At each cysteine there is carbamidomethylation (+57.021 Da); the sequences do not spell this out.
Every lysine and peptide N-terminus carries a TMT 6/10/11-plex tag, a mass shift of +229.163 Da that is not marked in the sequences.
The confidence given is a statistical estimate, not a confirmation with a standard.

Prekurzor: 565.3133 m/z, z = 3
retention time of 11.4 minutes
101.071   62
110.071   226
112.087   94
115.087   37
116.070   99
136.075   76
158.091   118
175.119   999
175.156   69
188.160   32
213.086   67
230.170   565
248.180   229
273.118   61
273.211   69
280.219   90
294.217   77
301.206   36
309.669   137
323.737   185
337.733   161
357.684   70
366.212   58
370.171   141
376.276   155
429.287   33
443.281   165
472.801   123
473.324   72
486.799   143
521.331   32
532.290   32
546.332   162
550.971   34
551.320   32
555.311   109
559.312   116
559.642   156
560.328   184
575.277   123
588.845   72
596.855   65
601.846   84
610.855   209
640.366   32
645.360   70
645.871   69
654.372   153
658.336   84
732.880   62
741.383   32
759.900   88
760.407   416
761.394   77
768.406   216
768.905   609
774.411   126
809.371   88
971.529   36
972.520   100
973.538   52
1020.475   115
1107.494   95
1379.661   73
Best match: KSPNSFTSPDR
Confidence: almost certain
Theoretical neutral mass: 1692.9201 Da | Precursor mass error: -1.2 ppm | Explained intensity: 52% | Measured neutral mass: 1692.918 Da | Residues the ladder does not order: P3-N4, P9-D10
What each peak is:
Imm-R-NH3	112.087
y(1)-NH3	158.091
y(1)	175.119
internal PD	213.086
cleaved tag	230.170
y(2)-NH3	273.118
b(1)^2	294.217
b(2)^2	337.733
y(3)-NH3	370.171
b(4)^2	443.281
b(5)^2	486.799
b(6)-H2O^2	551.320
p-H2O^3	559.312
p-NH3^3	559.642
b(6)^2	560.328
y(5)	575.277
b(7)-H2O^2	601.846
b(7)^2	610.855
b(8)-H2O^2	645.360
b(8)^2	654.372
b(10)^2	760.407
y(7)	809.371
y(9)	1020.475
y(10)	1107.494

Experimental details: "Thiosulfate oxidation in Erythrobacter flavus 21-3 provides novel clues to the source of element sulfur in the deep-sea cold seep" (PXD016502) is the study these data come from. The sample was taken from Qipengyuania flava. Sample conditions: strain: 21-3; genome: CP032228; material: cells; genotype: wild type; medium: 2216E marine broth in artificial seawater. Proteins were digested with trypsin. Note that the data were acquired on Q Exactive Plus with HCD fragmentation.